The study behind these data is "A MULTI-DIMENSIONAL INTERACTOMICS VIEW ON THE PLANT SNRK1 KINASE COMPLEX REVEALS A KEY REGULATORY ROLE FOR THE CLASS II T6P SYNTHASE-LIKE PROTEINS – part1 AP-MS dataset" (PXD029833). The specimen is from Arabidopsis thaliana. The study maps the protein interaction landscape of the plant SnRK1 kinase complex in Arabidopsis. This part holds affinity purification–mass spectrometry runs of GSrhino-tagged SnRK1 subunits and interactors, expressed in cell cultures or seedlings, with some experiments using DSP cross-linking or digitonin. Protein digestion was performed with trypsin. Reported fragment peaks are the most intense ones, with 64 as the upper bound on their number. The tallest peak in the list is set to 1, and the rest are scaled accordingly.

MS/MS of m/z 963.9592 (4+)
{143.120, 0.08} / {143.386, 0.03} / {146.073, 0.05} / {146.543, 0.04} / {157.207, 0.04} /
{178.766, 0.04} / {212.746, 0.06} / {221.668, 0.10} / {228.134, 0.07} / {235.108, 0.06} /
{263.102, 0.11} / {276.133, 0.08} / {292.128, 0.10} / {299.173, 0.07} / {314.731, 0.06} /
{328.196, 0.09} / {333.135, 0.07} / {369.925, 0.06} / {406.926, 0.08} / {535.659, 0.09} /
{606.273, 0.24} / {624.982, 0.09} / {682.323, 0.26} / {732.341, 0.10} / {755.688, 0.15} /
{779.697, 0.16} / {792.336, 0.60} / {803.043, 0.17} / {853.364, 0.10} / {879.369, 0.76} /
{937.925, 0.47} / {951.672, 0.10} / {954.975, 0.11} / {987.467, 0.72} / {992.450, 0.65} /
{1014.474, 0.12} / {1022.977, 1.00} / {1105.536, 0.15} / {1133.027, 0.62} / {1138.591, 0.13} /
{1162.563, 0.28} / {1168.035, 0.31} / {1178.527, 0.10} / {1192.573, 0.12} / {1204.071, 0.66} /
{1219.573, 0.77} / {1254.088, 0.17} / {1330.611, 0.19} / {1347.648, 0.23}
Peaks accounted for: y6 (606.273); y8 +GE (792.336); y9 +S (879.369); y10 +L (992.450); y11 +I (1105.536); y12 +G (1162.563); y13 +G (1219.573); y14 +Q (1347.648); b2 +DF (263.102); b7 (853.364); b10 +PNK (1192.573); b17^2 (937.925); b18^2 +V (987.467); b19^2 +A (1022.977); b19^3 (682.323); b21^2 +YG (1133.027); b21^3 (755.688); b23^2 +AA (1204.071); b23^3 (803.043); y14-NH3 (1330.611); b19-NH3^2 (1014.474); a2 (235.108); int(VQ) (228.134); int(AYG) (292.128); int(AVQ) (299.173)
Peptide: DFFEGKEPNKGVNPDEAVAYGAAVQGGILSGEGGDETK
Estimated probability: 0.90
Theoretical neutral mass: 3851.8126 Da; Error: -1.3 ppm; Explained intensity: 80%; Cleavages seen: 16 of 37; Order not fixed by the main ion series: D1-F2, F3-E7, P8-K10, G11-A17, Y20-G21, G31-E32, G33-K38